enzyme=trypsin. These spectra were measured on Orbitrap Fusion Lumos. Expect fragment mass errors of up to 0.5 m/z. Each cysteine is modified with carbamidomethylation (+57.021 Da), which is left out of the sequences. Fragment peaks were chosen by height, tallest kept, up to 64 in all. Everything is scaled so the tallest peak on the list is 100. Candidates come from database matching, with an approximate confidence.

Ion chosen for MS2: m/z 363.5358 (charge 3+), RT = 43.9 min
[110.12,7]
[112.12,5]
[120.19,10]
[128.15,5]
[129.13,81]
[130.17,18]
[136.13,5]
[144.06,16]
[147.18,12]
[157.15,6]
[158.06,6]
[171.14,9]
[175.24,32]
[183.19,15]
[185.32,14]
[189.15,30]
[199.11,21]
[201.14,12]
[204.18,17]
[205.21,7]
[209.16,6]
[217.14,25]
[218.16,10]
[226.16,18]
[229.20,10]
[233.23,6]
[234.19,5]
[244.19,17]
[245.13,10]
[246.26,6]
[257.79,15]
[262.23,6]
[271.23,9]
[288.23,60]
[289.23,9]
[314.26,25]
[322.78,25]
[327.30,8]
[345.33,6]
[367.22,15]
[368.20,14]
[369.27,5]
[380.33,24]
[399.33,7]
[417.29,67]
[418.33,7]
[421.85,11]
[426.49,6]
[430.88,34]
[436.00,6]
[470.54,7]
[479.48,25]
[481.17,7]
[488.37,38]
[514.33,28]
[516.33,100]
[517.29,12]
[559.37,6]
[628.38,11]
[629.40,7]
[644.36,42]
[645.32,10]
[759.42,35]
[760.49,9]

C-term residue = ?
Arginine, R.

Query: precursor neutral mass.
The calculation (m/z − 1.00728) × 3 returns 1087.586 Da.

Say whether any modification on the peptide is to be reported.
None.

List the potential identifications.
IDTDKVELR - confident, 99%

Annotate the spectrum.
| m/z | ion |
|---|---|
| 516.33 | y4 |
| 417.29 | y3 |
| 288.23 | y2 |
| 644.36 | y5 |
| 488.37 | y8 2+ |
| 759.42 | y6 |
| 430.88 | y7 2+ |
| 175.24 | y1 |
| 322.78 | y5 2+ |
| 380.33 | y6 2+ |
| 517.29 | y4 iso1 |
| 201.14 | a2 |
| 229.20 | b2 |
| 645.32 | y5 iso1 |
| 760.49 | y6 iso1 |
| 271.23 | y2-NH3 |
| 418.33 | y3 iso1 |
| 399.33 | y3-H2O |
| 158.06 | y1-NH3 |
| 209.16 | y3 2+ |
| 157.15 | y1-H2O |

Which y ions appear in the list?
y1, y2, y3, y4, y5, y6, y7 and y8.